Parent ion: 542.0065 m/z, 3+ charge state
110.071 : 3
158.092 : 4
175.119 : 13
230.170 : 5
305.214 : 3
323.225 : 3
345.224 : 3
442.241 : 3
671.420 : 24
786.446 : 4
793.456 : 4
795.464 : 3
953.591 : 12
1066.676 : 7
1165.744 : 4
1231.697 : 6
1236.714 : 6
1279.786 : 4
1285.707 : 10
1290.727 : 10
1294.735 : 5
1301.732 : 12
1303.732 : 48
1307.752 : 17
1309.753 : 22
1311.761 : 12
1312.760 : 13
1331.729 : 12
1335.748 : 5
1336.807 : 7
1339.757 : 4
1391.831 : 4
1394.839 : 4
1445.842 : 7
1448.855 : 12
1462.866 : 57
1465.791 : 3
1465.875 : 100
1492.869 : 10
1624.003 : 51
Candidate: [TMTpro]-TK[TMTpro]DIVNGLR
Probability: 99%
Runners-up: nothing close
Modified residues: a TMTpro tag on the N-terminus and a TMTpro tag on K2
Molecular formula: C59[13C]14H128N16[15N]4O20
Precursor error: +0.7 ppm
Backbone bonds with an ion: 7 of 8
Protein's organism: Rattus norvegicus
Order not shown by the fragments: T1-K2
What each peak is: y1 (175.119) | y3 (345.224) | y6 (671.420) | y7 (786.446) | b3 (953.591) | b4 (1066.676) | b5 (1165.744) | b6 (1279.786) | b7 (1336.807) | y1-NH3 (158.092) | y4-NH3 (442.241) | precursor (1624.003) | cleaved tag (305.214)

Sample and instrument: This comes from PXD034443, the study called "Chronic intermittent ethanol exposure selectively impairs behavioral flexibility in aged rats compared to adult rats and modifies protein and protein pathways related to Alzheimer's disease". The specimen is from Rattus norvegicus. Recorded for this sample: material: hippocampus; time: aged (70 weeks old at start); tmt mix: ethanol gavage and water gavage rats; fraction: 14. Proteins were subjected to digestion with trypsin. Mass spectrometer: Q Exactive HF.